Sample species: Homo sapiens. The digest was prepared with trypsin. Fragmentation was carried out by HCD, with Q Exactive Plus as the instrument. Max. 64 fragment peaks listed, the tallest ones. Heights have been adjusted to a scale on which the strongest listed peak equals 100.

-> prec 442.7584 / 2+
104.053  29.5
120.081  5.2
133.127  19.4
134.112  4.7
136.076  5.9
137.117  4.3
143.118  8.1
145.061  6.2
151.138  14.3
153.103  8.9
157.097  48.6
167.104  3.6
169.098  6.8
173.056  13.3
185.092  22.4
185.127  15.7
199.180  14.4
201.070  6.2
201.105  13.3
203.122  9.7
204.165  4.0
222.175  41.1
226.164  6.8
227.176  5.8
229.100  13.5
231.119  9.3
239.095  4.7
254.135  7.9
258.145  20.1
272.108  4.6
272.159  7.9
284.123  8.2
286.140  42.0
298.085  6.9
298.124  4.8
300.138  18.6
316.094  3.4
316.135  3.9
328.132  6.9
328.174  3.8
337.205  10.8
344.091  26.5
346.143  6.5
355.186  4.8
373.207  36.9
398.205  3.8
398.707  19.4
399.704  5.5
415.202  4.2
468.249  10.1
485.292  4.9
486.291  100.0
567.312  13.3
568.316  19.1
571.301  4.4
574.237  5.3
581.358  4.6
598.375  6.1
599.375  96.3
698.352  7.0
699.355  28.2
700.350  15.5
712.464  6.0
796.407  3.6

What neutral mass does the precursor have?
Using (m/z − 1.00728) × 2, the mass is 883.502 Da.

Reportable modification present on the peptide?
Yes. Present: a heavy SILAC label on R8.

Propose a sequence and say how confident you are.
DGLILTSR(+10) 99%

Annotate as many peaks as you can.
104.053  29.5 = ?
120.081  5.2 = ?
133.127  19.4 = ?
134.112  4.7 = ?
136.076  5.9 = ?
137.117  4.3 = ?
143.118  8.1 = ?
145.061  6.2 = a2
151.138  14.3 = ?
153.103  8.9 = ?
157.097  48.6 = ?
167.104  3.6 = ?
169.098  6.8 = ?
173.056  13.3 = b2
185.092  22.4 = ?
185.127  15.7 = y1
199.180  14.4 = ?
201.070  6.2 = ?
201.105  13.3 = ?
203.122  9.7 = ?
204.165  4.0 = ?
222.175  41.1 = ?
226.164  6.8 = ?
227.176  5.8 = ?
229.100  13.5 = ?
231.119  9.3 = ?
239.095  4.7 = ?
254.135  7.9 = ?
258.145  20.1 = a3
272.108  4.6 = ?
272.159  7.9 = y2
284.123  8.2 = ?
286.140  42.0 = b3
298.085  6.9 = ?
298.124  4.8 = ?
300.138  18.6 = ?
316.094  3.4 = ?
316.135  3.9 = ?
328.132  6.9 = ?
328.174  3.8 = ?
337.205  10.8 = ?
344.091  26.5 = ?
346.143  6.5 = ?
355.186  4.8 = ?
373.207  36.9 = y3
398.205  3.8 = ?
398.707  19.4 = ?
399.704  5.5 = ?
415.202  4.2 = ?
468.249  10.1 = ?
485.292  4.9 = ?
486.291  100.0 = y4
567.312  13.3 = ?
568.316  19.1 = ?
571.301  4.4 = ?
574.237  5.3 = ?
581.358  4.6 = ?
598.375  6.1 = ?
599.375  96.3 = y5
698.352  7.0 = ?
699.355  28.2 = ?
700.350  15.5 = ?
712.464  6.0 = y6
796.407  3.6 = ?

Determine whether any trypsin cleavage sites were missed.
None present.

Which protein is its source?
Parkinson disease protein 7 (PARK7, Q99497), residues 149 to 156.

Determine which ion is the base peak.
For m/z 486.291, the assignment is y4: the last 4 residues (LTSR), charge 1+.